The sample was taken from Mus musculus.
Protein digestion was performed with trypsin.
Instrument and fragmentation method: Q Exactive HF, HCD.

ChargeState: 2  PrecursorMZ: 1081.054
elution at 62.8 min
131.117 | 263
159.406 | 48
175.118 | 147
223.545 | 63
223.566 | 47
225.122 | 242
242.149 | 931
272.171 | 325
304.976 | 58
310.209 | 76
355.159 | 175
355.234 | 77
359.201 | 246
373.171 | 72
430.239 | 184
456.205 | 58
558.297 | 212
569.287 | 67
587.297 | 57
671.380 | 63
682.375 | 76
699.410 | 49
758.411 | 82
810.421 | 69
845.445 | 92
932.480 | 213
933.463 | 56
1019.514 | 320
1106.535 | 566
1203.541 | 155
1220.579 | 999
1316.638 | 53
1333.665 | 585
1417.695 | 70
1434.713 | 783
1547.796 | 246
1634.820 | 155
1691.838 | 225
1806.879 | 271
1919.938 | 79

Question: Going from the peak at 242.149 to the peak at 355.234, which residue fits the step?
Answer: The distance between the peaks is 113.085, which fits the residue mass of leucine or isoleucine (L/I), 113.084.

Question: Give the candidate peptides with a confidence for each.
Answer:
  LQLDGSLTLNSSSSSLQASPR | 99%

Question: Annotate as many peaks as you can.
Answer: 1220.58 y12 | 242.15 b2 | 1434.71 y14 | 1333.67 y13 | 1106.54 y11 | 272.17 y2 | 1019.51 y10 | 1806.88 y18 | 1547.80 y15 | 359.20 y3 | 225.12 b2-NH3 | 1691.84 y17 | 932.48 y9 | 558.30 y5 | 430.24 y4 | 1634.82 y16 | 175.12 y1 | 845.45 y8 | 758.41 y7 | 355.23 b3 | 373.17 internal LDGS | 1417.70 y14-NH3 | 671.38 y6 | 1316.64 y13-NH3

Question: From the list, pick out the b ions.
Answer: b2 and b3.